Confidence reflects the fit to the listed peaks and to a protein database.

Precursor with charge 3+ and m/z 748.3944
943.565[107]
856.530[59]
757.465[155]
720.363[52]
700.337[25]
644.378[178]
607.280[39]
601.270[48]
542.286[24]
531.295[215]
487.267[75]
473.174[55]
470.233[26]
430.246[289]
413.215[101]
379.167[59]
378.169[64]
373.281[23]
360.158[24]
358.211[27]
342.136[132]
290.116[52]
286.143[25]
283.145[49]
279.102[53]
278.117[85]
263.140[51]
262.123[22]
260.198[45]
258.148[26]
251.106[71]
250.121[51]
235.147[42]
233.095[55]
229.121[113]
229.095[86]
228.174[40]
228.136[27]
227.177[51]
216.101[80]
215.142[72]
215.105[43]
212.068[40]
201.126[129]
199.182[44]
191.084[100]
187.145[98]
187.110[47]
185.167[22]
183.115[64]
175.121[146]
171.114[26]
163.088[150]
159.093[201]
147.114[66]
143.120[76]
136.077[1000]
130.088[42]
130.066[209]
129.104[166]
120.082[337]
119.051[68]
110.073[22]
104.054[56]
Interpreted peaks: none
Likeliest peptide: unidentified
Neutral mass: 2242.161 Da

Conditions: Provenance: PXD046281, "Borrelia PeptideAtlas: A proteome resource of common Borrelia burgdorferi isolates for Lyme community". Organism of origin: Borreliella burgdorferi. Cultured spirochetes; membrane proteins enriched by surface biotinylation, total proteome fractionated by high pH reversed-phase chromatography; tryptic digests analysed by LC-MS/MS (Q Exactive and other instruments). Conditions of this sample: strain: B31; time: stationary phase; method: Q Exactive.